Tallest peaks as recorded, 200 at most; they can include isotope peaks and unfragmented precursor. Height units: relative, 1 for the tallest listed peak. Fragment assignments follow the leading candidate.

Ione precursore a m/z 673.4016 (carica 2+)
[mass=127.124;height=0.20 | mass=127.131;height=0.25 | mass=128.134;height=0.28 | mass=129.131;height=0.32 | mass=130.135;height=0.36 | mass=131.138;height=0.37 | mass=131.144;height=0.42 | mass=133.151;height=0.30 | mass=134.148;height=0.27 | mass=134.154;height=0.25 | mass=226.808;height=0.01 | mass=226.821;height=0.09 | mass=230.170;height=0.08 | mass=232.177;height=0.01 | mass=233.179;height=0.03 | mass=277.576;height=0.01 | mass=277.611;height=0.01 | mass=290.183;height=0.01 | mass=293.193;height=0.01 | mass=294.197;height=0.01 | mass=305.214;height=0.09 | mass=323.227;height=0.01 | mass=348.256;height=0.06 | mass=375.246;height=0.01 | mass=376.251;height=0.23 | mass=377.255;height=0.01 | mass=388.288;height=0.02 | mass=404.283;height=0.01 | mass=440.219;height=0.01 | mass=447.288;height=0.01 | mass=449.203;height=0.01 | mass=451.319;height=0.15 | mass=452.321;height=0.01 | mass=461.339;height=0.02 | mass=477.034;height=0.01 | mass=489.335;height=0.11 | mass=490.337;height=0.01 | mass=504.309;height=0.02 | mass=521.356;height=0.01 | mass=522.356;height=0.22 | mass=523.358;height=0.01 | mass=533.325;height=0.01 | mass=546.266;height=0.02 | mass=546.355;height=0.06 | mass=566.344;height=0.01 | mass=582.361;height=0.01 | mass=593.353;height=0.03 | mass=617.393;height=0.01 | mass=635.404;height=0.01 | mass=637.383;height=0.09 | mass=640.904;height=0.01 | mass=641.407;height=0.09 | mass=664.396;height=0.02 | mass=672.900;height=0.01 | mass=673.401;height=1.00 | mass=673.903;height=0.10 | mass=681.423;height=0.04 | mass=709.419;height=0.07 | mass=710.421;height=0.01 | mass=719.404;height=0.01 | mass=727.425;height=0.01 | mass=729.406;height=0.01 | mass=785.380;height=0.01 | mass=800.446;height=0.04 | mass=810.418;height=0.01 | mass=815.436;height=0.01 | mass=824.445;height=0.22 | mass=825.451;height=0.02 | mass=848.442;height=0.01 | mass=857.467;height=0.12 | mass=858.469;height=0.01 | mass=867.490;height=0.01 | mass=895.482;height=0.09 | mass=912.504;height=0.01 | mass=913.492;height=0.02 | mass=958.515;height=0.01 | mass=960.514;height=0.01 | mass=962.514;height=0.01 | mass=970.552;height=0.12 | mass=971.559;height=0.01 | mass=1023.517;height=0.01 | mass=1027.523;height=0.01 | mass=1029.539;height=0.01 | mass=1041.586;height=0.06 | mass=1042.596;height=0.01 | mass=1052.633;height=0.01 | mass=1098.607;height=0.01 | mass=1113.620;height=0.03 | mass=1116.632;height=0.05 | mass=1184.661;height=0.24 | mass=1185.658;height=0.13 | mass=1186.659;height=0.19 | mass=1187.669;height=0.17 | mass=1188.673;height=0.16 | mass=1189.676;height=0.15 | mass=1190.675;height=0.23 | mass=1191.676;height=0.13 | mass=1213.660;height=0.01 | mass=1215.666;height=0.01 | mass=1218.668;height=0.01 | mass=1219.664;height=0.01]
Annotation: 127.124 [reporter], 127.131 [reporter], 128.134 [reporter], 129.131 [reporter], 130.135 [reporter], 131.138 [reporter], 131.144 [reporter], 133.151 [reporter], 134.148 [reporter], 134.154 [reporter], 305.214 [whole tag], 348.256 [a1], 376.251 [b1], 377.255 [b1 isotope], 449.203 [internal LGYD], 451.319 [y1], 452.321 [y1 isotope], 461.339 [a2], 489.335 [b2], 490.337 [b2 isotope], 522.356 [y2], 523.358 [y2 isotope], 546.355 [b3], 637.383 [y3], 664.396 [precursor-H2O++], 673.401 [precursor++], 673.903 [precursor++ isotope], 681.423 [a4], 709.419 [b4], 710.421 [b4 isotope], 800.446 [y4], 824.445 [b5], 825.451 [b5 isotope], 857.467 [y5], 858.469 [y5 isotope], 867.490 [a6], 895.482 [b6], 970.552 [y6], 971.559 [y6 isotope]
Top hit: (+304.21)-ALGYDAK(+304.21) - confident
Mods: a TMTpro tag on the N-terminus and a TMTpro tag on K7
Molecular formula: C49[13C]14H102N10[15N]4O17
Calculated mass: 1344.7898 Da
Mass error: -0.9 ppm
Bonds covered: 6 of 6
Protein: HD-GYP hydrolase domain containing protein (Bd2325, Q6MKR0)
Position in protein: 181-187
Residues the ladder does not order: none

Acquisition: organism=Bdellovibrio bacteriovorus HD100. Enzyme: trypsin. MS/MS acquired on Orbitrap Fusion Lumos.